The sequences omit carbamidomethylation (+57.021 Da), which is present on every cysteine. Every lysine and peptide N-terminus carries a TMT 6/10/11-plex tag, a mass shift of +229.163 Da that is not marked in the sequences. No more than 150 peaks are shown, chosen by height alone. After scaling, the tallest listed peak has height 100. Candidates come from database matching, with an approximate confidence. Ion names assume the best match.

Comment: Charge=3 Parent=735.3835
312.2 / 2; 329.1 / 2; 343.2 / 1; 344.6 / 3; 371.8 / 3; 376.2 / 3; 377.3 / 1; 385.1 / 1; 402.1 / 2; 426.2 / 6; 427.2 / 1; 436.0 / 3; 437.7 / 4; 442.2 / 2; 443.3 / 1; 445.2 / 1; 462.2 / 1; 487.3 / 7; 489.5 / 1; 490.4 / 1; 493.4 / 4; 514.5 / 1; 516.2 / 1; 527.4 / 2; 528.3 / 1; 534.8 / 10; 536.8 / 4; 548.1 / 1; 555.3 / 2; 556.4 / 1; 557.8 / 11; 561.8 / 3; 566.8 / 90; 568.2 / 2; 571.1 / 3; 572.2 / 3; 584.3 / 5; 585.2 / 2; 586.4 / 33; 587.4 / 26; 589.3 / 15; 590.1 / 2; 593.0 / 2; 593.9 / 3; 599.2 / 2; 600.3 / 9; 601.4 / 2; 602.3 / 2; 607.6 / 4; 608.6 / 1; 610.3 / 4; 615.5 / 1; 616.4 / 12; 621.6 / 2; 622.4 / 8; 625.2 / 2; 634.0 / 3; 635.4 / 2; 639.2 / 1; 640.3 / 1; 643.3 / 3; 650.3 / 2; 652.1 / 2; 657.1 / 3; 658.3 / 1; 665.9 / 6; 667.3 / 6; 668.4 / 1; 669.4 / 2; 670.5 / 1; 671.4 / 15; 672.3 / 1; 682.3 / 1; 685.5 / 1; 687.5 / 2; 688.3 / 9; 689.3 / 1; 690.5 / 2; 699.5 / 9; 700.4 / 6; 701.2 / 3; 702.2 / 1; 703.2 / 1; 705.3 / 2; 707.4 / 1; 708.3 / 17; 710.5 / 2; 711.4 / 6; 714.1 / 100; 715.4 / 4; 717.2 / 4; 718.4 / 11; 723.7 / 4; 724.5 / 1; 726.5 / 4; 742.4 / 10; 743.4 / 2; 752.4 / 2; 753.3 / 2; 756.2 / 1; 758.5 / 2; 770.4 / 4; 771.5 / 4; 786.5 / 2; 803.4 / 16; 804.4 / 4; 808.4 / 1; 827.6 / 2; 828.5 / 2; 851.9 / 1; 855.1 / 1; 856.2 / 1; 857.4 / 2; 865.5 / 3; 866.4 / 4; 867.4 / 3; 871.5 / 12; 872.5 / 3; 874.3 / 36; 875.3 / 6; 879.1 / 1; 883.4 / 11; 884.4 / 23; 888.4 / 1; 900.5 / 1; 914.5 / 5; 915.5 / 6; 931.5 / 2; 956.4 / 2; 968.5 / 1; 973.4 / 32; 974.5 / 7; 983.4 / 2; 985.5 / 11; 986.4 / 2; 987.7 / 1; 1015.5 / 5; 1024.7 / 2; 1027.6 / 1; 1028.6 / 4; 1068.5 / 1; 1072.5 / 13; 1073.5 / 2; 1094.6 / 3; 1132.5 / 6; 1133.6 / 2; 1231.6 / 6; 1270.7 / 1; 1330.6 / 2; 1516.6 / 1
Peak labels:
y2: 312.2
y3: 426.2
y4: 589.3
y5: 688.3
y6: 803.4
y7: 874.3
y8: 973.4
y9: 1072.5
y9++: 536.8
y10++: 610.3
y11++: 667.3
y17++: 931.5
b3: 487.3
b4: 600.3
b5: 671.4
b6: 742.4
b7: 871.5
b8: 985.5
b9: 1132.5
b9++: 566.8
b10: 1231.6
b10++: 616.4
b11++: 665.9
b17++: 1015.5
y16-H2O+++: 586.4
b9-H2O++: 557.8
y3 iso1: 427.2
y4 iso1: 590.1
b4 iso1: 601.4
b5 iso1: 672.3
y5 iso1: 689.3
b6 iso1: 743.4
y6 iso1: 804.4
b7 iso1: 872.5
y7 iso1: 875.3
y8 iso1: 974.5
b8 iso1: 986.4
y9 iso1: 1073.5
b9 iso1: 1133.6
Candidates, best first:
* LSGIAAENM(ox)VVADVYNHR, confident
Modified residues: oxidation on M9; Molecular formula: C92[13C]4H155N26[15N]O30S; Share of listed intensity explained: 49%; Bond coverage: 16 of 17

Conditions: Source organism: Homo sapiens. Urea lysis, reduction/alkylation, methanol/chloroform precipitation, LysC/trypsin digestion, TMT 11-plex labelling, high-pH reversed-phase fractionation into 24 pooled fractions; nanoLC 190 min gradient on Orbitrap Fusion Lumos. Sample details: run type: fraction series; strain: Jurkat; material: cells; health: T-cell acute lymphoblastic leukemia cell line; time: 4 hours; tmt channels: vehicle (DMSO) x3, ALV1 1 µM, ALV2 1 µM; fraction: 5. enzyme=trypsin. Tandem mass spectra were obtained on Orbitrap Fusion Lumos by means of CID fragmentation. Fragment masses are of low resolution, good to about 0.5 m/z.